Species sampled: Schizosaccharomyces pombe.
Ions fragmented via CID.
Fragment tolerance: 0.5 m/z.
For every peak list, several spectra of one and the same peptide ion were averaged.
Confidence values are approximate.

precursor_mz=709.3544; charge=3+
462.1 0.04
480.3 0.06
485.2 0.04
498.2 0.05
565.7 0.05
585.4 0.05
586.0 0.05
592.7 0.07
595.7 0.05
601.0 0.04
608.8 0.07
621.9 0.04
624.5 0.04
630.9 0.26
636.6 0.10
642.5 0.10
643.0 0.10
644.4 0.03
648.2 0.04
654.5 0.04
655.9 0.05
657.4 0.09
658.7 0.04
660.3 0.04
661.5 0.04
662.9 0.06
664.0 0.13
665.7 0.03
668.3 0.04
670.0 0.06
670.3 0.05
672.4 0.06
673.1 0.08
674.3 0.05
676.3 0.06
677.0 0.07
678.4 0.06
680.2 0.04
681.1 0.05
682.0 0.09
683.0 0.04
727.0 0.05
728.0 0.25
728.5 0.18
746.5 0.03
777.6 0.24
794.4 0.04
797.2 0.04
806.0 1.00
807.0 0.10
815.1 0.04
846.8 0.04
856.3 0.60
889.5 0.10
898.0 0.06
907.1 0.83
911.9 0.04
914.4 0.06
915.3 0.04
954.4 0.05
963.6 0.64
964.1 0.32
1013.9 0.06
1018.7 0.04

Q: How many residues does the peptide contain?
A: Peptide length = 19 residues.

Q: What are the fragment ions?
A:
806.0  y14 2+
907.1  y16 2+
963.6  y17 2+
856.3  y15 2+
728.0  y12 2+
777.6  y13 2+
728.5  y6
664.0  y10 2+
643.0  y17 3+
657.4  y5
672.4  b7
914.4  y7
915.3  y7 isotope
485.2  y3

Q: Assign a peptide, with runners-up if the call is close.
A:
* VTITTGVGAHQM[+15.9949]WAATFYR (prob. 0.99)